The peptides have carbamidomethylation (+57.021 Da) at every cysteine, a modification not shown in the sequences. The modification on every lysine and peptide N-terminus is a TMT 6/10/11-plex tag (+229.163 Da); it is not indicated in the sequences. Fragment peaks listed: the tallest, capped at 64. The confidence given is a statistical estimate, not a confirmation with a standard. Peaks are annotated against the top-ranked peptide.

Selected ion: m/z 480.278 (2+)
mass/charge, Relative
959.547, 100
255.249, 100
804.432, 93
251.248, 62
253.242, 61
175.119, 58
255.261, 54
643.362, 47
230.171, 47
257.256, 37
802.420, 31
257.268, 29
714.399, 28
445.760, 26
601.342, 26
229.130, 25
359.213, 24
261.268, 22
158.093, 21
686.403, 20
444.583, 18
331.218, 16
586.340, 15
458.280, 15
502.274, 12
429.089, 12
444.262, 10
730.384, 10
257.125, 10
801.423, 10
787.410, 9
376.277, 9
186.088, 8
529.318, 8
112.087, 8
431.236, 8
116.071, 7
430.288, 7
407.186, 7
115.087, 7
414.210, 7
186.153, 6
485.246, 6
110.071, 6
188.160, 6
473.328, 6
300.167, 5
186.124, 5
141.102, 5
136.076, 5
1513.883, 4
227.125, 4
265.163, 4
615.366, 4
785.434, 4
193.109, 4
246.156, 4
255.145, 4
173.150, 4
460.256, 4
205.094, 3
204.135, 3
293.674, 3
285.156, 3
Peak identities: y_1 (175.119), y_2 (246.156), y_5 (431.236), y_6 (502.274), y_7 (601.342), b_1 (359.213), b_2 (458.280), b_3 (529.318), b_4 (586.340), b_5 (643.362), b_6 (714.399), b_7 (785.434), y_1-NH3 (158.093), y_2-NH3 (229.130), y_3-NH3 (300.167), y_5-NH3 (414.210), y_6-NH3 (485.246), a_1 (331.218), a_2 (430.288), a_5 (615.366), a_6 (686.403), prec (959.547), internal-AGG (186.088), internal-AGGA (257.125), internal-VAGG (285.156), imm(R-NH3) (112.087), tag ion (230.171)
Candidate: EVAGGAAR (99%)
Mods: only the fixed ones
Theoretical neutral mass: 958.5399 Da
Intensity explained: 44%
Observed mass: 958.541 Da
Order not fixed by the main ion series: none

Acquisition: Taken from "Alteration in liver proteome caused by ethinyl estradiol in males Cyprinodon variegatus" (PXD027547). Species: Cyprinodon variegatus. For digestion, trypsin was used. Run on LTQ Orbitrap Elite.